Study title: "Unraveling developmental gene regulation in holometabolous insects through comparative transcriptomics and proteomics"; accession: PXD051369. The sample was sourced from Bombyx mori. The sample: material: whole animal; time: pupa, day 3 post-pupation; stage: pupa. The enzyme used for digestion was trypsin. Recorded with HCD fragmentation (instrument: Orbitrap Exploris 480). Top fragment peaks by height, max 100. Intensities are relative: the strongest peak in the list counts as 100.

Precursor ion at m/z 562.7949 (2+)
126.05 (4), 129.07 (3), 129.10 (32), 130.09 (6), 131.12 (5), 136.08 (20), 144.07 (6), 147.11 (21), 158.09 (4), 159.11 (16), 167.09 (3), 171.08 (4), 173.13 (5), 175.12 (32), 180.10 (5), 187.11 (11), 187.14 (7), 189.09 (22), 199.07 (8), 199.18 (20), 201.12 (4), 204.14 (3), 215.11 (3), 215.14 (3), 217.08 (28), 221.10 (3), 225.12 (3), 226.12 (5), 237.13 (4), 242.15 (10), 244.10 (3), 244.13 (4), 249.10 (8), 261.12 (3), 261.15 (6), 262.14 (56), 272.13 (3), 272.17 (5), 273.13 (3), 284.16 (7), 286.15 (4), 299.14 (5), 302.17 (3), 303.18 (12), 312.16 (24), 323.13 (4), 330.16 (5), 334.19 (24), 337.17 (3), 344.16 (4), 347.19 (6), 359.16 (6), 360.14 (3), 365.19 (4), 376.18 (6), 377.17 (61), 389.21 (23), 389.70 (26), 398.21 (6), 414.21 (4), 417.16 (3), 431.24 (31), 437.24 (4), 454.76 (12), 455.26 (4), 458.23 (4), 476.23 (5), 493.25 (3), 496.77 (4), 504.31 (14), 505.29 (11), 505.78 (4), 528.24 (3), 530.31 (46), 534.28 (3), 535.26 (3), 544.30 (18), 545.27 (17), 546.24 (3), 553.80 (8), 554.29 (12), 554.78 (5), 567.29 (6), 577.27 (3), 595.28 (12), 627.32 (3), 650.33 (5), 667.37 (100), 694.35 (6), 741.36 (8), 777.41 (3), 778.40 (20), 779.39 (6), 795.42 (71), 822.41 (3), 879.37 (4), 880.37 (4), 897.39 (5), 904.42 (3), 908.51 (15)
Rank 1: DTIQHVQQR, very high
Molecular formula: C46H77N17O16
Theoretical neutral mass: 1123.5734 Da
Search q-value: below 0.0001
Measured neutral mass: 1123.575 Da
Order taken from the database: D1-T2
Ions assigned:
y1: 175.12
y2: 303.18
y3: 431.24
y4: 530.31
y5: 667.37
y5++: 334.19
y6: 795.42
y6++: 398.21
y7: 908.51
y7++: 454.76
b2: 217.08
b3: 330.16
b4: 458.23
b5: 595.28
b6: 694.35
b7: 822.41
y1-NH3: 158.09
y2-NH3: 286.15
y3-NH3: 414.21
y6-NH3: 778.40
y6-NH3++: 389.70
y8-NH3++: 496.77
b2-H2O: 199.07
b3-H2O: 312.16
b5-H2O: 577.27
a2: 189.09
a3: 302.17
parent-NH3++: 554.29
int. TI-CO: 187.14
int. TI: 215.14
int. HV: 237.13
int. IQ: 242.15